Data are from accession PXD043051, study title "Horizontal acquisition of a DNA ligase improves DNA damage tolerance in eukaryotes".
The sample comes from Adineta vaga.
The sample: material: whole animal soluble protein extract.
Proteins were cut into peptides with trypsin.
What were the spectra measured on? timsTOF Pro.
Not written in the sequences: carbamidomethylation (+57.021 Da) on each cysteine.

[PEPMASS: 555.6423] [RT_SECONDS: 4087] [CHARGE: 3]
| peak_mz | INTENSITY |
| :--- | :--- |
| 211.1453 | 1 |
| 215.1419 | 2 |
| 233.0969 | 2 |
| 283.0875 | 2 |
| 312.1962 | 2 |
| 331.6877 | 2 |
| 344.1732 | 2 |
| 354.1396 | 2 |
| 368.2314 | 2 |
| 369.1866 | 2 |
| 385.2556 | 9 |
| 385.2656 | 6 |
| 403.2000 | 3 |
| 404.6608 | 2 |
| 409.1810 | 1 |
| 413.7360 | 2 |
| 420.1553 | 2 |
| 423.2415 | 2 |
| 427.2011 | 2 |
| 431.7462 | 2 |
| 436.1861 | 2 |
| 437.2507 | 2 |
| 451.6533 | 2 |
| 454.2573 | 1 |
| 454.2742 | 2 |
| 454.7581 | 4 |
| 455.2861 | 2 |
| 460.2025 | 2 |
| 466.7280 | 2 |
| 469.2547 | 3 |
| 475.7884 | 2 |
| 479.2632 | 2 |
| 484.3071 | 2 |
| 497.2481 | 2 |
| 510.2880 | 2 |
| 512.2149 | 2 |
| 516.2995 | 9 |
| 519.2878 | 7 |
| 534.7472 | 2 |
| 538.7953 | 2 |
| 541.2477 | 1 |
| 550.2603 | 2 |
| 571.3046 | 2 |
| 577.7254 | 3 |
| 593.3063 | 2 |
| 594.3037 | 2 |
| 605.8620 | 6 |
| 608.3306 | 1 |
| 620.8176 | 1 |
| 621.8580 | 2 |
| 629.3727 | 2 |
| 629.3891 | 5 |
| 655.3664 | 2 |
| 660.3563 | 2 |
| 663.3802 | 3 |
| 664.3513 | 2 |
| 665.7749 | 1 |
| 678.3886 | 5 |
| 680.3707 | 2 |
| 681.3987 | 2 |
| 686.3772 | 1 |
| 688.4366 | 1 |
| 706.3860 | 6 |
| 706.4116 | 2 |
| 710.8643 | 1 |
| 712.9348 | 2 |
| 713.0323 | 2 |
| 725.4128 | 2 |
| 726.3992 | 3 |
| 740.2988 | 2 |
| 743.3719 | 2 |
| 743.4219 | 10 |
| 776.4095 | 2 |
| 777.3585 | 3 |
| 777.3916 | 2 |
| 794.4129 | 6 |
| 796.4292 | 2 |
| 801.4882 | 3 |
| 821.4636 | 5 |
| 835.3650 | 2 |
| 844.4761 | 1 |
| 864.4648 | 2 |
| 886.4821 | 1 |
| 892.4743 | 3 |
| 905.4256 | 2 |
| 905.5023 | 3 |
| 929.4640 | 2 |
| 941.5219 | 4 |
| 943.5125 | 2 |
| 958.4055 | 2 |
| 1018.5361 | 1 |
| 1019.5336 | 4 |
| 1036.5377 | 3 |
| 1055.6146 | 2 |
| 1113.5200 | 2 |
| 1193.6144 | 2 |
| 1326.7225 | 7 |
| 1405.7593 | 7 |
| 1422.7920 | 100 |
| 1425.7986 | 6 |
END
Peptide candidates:
* ELPDRLPTNLMPIR (prob. 99%)
Modifications: none
Elemental formula: C73H125N21O21S
Error: -1.7 ppm
Share of listed intensity explained: 54%
Bond coverage: 9 of 13
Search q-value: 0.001
Measured neutral mass: 1663.905 Da
Residues the ladder does not order: E1-L2, R5-L6, P12-R14
Fragment matches:
m/z 1422.7920: y12
m/z 743.4219: y6
m/z 516.2995: y4
m/z 385.2556: y3
m/z 1405.7593: y12-NH3
m/z 519.2878: y9-NH3++
m/z 706.3860: b6-H2O
m/z 605.8620: y10++
m/z 821.4636: b7
m/z 941.5219: y8
m/z 1019.5336: b9-NH3
m/z 1036.5377: b9
m/z 663.3802: y11++
m/z 726.3992: y6-NH3
m/z 680.3707: b12-H2O++
m/z 629.3727: y5
m/z 368.2314: y3-NH3
m/z 413.7360: y7-H2O++
m/z 215.1419: a2
m/z 312.1962: a3
m/z 593.3063: b5-H2O
m/z 369.1866: internal-PDR
m/z 1018.5361: b9-H2O
m/z 211.1453: internal-LP
m/z 844.4761: y7